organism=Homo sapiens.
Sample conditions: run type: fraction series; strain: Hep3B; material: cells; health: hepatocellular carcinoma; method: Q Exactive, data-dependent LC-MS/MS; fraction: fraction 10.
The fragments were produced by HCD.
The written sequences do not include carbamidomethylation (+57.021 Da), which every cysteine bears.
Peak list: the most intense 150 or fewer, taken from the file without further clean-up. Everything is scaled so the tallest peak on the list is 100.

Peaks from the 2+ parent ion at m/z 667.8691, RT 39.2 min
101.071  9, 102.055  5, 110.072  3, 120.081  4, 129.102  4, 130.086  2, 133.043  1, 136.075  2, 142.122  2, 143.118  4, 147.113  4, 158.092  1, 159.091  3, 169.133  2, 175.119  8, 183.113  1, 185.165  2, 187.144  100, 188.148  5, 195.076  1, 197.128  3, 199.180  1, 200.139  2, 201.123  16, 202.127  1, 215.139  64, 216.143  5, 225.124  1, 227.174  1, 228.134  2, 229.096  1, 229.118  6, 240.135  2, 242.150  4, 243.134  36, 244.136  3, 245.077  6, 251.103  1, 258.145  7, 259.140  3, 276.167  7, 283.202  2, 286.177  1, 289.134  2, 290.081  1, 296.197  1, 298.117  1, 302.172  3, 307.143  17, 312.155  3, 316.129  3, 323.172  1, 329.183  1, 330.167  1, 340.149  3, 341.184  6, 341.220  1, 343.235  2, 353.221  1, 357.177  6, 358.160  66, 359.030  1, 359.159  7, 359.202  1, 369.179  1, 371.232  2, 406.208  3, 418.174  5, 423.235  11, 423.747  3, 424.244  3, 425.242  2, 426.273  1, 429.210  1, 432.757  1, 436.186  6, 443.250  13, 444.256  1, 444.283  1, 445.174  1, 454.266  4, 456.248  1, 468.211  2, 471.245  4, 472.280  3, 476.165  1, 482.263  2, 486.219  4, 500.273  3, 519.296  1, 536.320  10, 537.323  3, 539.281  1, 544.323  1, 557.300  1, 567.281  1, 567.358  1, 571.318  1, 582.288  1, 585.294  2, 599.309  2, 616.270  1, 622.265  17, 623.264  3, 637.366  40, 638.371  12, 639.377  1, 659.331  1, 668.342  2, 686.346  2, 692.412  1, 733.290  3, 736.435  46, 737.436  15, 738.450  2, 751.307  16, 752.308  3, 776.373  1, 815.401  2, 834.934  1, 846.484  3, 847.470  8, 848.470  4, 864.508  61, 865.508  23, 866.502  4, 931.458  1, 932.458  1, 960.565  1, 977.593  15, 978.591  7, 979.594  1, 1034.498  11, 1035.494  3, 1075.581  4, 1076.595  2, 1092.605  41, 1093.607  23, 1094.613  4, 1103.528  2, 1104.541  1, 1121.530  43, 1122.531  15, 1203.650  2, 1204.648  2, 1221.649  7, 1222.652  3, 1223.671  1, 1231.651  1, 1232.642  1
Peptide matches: {"LEDIQVTLFTR": "very high"}
Error: -0.4 ppm | Intensity explained: 51% | Backbone bonds with an ion: 10 of 10
Peak labels: 175.119 y1, 276.167 y2, 423.235 y3, 536.320 y4, 637.366 y5, 736.435 y6, 1092.605 y9, 1221.649 y10, 243.134 b2, 358.160 b3, 471.245 b4, 599.309 b5, 158.092 y1-NH3, 259.140 y2-NH3, 406.208 y3-NH3, 519.296 y4-NH3, 846.484 y7-H2O, 847.470 y7-NH3, 423.747 y7-H2O^2+, 1075.581 y9-NH3, 225.124 b2-H2O, 340.149 b3-H2O, 215.139 a2, 330.167 a3, 443.250 a4, 183.113 internal-VT-H2O, 200.139 internal-QV-CO, 201.123 internal-VT, 228.134 internal-QV, 229.118 internal-DI, 242.150 internal-IQ, 245.077 internal-ED, 329.183 internal-QVT, 341.220 internal-IQV, 357.177 internal-DIQ, 456.248 internal-DIQV, 486.219 internal-EDIQ, 101.071 immonium Q, 102.055 immonium E, 120.081 immonium F, 202.127 internal-VT isotope, 216.143 a2 isotope, 244.136 b2 isotope, 444.256 a4 isotope, 537.323 y4 isotope, 638.371 y5 isotope, 639.377 y5 2nd isotope, 737.436 y6 isotope, 848.470 y7-NH3 isotope, 1093.607 y9 isotope, 1094.613 y9 2nd isotope, 1222.652 y10 isotope